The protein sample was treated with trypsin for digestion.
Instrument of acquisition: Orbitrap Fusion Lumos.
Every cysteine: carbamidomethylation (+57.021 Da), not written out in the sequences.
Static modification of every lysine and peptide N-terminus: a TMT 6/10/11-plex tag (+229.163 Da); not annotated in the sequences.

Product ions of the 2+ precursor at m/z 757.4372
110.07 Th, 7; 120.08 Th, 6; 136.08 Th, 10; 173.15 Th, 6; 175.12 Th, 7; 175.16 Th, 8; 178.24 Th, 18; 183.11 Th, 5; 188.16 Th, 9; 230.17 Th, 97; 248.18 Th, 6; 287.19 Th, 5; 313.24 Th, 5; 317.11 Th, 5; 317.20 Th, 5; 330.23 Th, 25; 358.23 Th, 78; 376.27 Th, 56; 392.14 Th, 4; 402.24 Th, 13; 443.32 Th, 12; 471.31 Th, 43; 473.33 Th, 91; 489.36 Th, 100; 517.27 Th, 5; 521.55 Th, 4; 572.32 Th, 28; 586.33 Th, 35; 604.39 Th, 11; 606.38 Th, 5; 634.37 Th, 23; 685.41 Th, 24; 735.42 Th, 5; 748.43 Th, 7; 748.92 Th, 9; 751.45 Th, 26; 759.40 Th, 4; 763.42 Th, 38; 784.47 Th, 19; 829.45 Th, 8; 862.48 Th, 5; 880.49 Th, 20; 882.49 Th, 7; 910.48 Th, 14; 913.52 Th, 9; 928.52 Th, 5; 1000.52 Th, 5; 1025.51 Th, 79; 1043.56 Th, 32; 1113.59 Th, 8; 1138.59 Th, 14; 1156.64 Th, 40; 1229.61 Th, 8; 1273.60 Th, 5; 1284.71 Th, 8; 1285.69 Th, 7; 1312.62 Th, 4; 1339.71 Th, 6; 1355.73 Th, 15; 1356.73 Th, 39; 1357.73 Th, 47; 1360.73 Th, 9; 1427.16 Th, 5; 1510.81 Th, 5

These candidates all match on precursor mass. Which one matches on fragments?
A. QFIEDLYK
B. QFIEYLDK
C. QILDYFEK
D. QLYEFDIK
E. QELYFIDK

Option D. Tally of matched b and y ions: 4 for A, 6 for B, 7 for C, 14 for D and 8 for E.

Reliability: confident
Assignments: imm. F at 120.08, imm. Y at 136.08, intact tag at 230.17, a1 at 330.23, b1 at 358.23, y1 at 376.27, internal-EFD at 392.14, a2 at 443.32, b2 at 471.31, y2 at 489.36, y3 at 604.39, a3 at 606.38, b3 at 634.37, a4 at 735.42, precursor-H2O^2 at 748.43, precursor-NH3^2 at 748.92, y4 at 751.45, b4 at 763.42, y5-H2O at 862.48, y5 at 880.49, a5 at 882.49, b5 at 910.48, b6 at 1025.51, y6 at 1043.56, b7 at 1138.59, y7 at 1156.64
Probable second peptide in the scan: GVGEALLEDGLGR/2 at m/z 757.92, with y1 at 175.12, y4 at 402.24, y5 at 517.27, b4 at 572.32, y7 at 759.40, b9 at 1113.59